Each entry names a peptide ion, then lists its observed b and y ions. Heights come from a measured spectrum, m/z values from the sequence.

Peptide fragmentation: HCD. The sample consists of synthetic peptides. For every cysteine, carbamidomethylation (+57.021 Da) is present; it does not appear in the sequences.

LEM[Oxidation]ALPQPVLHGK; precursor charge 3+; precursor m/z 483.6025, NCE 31
147.1128 <2> [y1]
204.1343 <7> [y2]
243.1339 <9> [b2]
325.7029 <19> [y6++]
341.1932 <28> [y3]
390.1693 <16> [b3]
438.2585 <8> [y8++]
454.2773 <22> [y4]
461.2065 <42> [b4]
494.8005 <2> [y9++]
553.3456 <11> [y5]
574.2905 <40> [b5]
650.3984 <100> [y6]
671.3433 <6> [b6]
778.4570 <1> [y7]
799.4019 <2> [b7]
875.5098 <18> [y8]
988.5938 <1> [y9]
1059.6310 <1> [y10]

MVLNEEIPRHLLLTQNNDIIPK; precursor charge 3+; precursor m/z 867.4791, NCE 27
147.1128 <14> [y1]
231.1162 <50> [b2]
244.1656 <100> [y2]
344.2002 <11> [b3]
357.2496 <7> [y3]
587.2858 <7> [b5]
610.3162 <7> [b10++]
666.8583 <22> [b11++]
716.3284 <7> [b6]
723.4003 <9> [b12++]
779.9423 <15> [b13++]
813.4465 <8> [y7]
829.4124 <6> [b7]
886.5125 <34> [y15++]
941.5051 <8> [y8]
943.0545 <7> [y16++]
1007.5758 <30> [y17++]
1008.5384 <20> [b17++]
1042.5527 <14> [y9]
1066.0519 <20> [b18++]
1072.0972 <15> [y18++]
1122.5939 <11> [b19++]
1129.1185 <32> [y19++]
1155.6368 <9> [y10]
1179.1360 <30> [b20++]
1185.6606 <27> [y20++]

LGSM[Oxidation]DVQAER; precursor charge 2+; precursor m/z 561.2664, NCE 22
171.1128 <11> [b2]
175.1190 <17> [y1]
258.1448 <10> [b3]
304.1616 <12> [y2]
375.1987 <33> [y3]
405.1802 <11> [b4]
432.6976 <13> [y7++]
476.2137 <100> [y8++]
503.2572 <48> [y4]
504.7244 <45> [y9++]
520.2072 <11> [b5]
602.3256 <22> [y5]
619.2756 <14> [b6]
717.3526 <28> [y6]
747.3342 <10> [b7]
818.3713 <3> [b8]
864.3880 <10> [y7]
947.4139 <5> [b9]
951.4200 <8> [y8]
1008.4415 <20> [y9]

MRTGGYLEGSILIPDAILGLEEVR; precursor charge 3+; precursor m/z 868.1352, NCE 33
175.1190 <6> [y1]
274.1874 <4> [y2]
403.2299 <4> [y3]
454.7184 <4> [b8++]
483.2291 <4> [b9++]
526.7451 <5> [b10++]
532.2725 <4> [y4]
583.2872 <5> [b11++]
606.3351 <8> [y11++]
639.8292 <3> [b12++]
645.3566 <5> [y5]
662.8772 <2> [y12++]
702.3781 <33> [y6]
779.3868 <8> [b7]
815.4622 <23> [y7]
928.5462 <8> [y8]
965.4509 <2> [b9]
999.5833 <16> [y9]
1052.4829 <17> [b10]
1114.6102 <5> [y10]
1165.5670 <23> [b11]
1211.6631 <100> [y11]
1278.6511 <27> [b12]
1324.7471 <9> [y12]
1391.7351 <20> [b13]
1437.8312 <5> [y13]

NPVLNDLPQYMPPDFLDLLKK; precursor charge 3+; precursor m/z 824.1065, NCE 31
147.1128 <9> [y1]
212.1030 <8> [b2]
275.2078 <5> [y2]
311.1714 <16> [b3]
424.2554 <7> [b4]
501.3759 <6> [y4]
544.8212 <7> [y9++]
593.3475 <100> [y10++]
653.3253 <14> [b6]
658.8678 <7> [y11++]
766.4094 <46> [b7]
852.9551 <14> [y14++]
876.5553 <6> [y7]
991.5208 <44> [b9]
1088.6350 <22> [y9]
1154.5841 <10> [b10]
1185.6877 <95> [y10]
1285.6245 <7> [b11]
1316.7283 <12> [y11]
1479.7916 <8> [y12]

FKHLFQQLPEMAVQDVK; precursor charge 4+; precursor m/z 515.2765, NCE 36
147.1128 <57> [y1]
246.1812 <79> [y2]
276.1707 <6> [b2]
361.2082 <33> [y3]
401.2239 <4> [b6++]
465.2532 <33> [b7++]
489.2667 <65> [y4]
521.7953 <47> [b8++]
526.3137 <7> [b4]
570.3217 <16> [b9++]
588.3351 <100> [y5]
634.8430 <25> [b10++]
659.3723 <84> [y6]
700.3632 <12> [b11++]
790.4128 <29> [y7]
801.4406 <17> [b6]
929.4992 <25> [b7]
1042.5833 <41> [b8]
1268.6786 <4> [b10]